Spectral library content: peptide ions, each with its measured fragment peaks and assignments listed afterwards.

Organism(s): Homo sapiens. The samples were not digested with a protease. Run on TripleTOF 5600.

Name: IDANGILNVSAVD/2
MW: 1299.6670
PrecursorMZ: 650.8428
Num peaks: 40
229.115 57 b2
229.123 45
233.109 94
233.114 50 y2
233.120 54
258.142 36
443.228 36
454.194 43 b5-NH3
471.232 54
525.785 36
539.285 45
556.314 36
567.273 69 b6-NH3
584.300 68 b6
584.311 54
584.341 66
680.360 47 b7-NH3
697.387 51 b7
697.401 39
717.391 40 y7
737.355 36
794.396 37 b8-NH3
794.422 48
811.428 81 b8
811.446 74
910.480 38
910.512 84 b9
910.537 36
979.497 85
979.532 97 b10-H2O
1050.527 40
1050.549 57
1050.566 77 b11-H2O
1050.580 37
1050.597 50
1068.538 40
1068.555 65
1068.574 100 b11
1068.589 50
1068.601 55
P(correct): 99%

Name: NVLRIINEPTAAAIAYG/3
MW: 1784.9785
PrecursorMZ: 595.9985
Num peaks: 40
136.077 100 Imm-Y
186.121 17 a2
207.110 25
214.119 18 b2
235.110 18 int. AY
239.105 58 y2
267.118 15
344.209 30
358.218 13
682.378 13 b13(2+)
682.897 13
709.462 15
709.477 22 b6
709.493 13
739.434 20
774.944 13
823.499 13
823.515 22 b7
823.536 19
924.558 15 a8
924.570 11
924.582 16
952.540 53
952.557 84 b8
952.590 32
953.524 14
1132.649 27 b10-H2O
1150.626 13
1150.661 12 b10
1203.662 20
1203.684 29 b11-H2O
1221.699 24 b11
1292.729 26 b12
1292.773 28
1292.789 13
1335.793 13
1363.740 27
1363.763 72 b13
1476.848 14 b14
1547.890 25 b15
P(correct): 99%

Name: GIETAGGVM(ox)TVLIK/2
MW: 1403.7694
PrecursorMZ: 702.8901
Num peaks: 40
143.118 35 a2
147.112 14 y1
171.110 15 b2
171.116 13
213.082 11
213.092 8
257.202 11
260.198 10 y2
300.153 14 b3
373.280 18 y3
383.204 8
401.192 10
454.226 12 b5-H2O
461.150 9
472.241 8 b5
511.245 8 b6-H2O
573.405 8 y5
693.882 10 parent-H2O(2+)
720.408 8
720.431 26 y6
720.448 11
812.534 8
869.518 14
869.533 37
869.556 23
876.495 12
876.532 23 y8
933.534 100 y9
940.550 9
940.585 11 y10-CH4SO
1004.565 40
1004.582 29 y10
1004.615 18
1041.631 12 y11-CH4SO
1105.599 27
1105.631 32 y11
1105.674 10
1234.680 12 y12
1258.660 8 b13
1386.814 7
P(correct): 99%